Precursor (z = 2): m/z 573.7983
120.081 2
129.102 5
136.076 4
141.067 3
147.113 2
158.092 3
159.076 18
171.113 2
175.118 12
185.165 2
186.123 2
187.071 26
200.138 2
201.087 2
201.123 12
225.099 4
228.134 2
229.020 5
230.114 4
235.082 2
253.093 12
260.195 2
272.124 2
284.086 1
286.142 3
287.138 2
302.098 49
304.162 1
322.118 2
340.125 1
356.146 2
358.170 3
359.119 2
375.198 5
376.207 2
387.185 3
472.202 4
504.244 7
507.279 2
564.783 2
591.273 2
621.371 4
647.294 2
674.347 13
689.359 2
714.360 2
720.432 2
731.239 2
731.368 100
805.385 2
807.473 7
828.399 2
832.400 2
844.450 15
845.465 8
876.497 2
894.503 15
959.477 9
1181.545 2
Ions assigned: 175.118 -> y1, 621.371 -> y5, 720.432 -> y6, 807.473 -> y7, 894.503 -> y8, 253.093 -> b2, 340.125 -> b3, 158.092 -> y1-17, 876.497 -> y8-18, 507.279 -> y9-18^2+, 235.082 -> b2-18, 225.099 -> a2, 136.076 -> imm(Y)
Top hit: DHSSVVALYR (0.99)
Modified residues: none
Mass error: -0.8 ppm
Matched intensity: 17%
Bonds covered: 5 of 9
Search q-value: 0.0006
Taxon: Homo sapiens
Neutral mass: 1145.582 Da
Likely interfering peptide: DADIGVAEAER [z=2] - 187.071 -> b2, 302.098 -> b3, 304.162 -> y2, 375.198 -> y3, 472.202 -> b5, 504.244 -> y4, 674.347 -> y6, 731.368 -> y7, 844.450 -> y8, 959.477 -> y9

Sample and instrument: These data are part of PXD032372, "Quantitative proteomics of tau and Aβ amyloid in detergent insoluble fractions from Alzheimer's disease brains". Sample source (organism): Homo sapiens. Conditions of this sample: material: frontal cortex; clinical group: Alzheimer's disease. Digestion was done with trypsin. Instrument: Orbitrap Eclipse (fragmentation by HCD).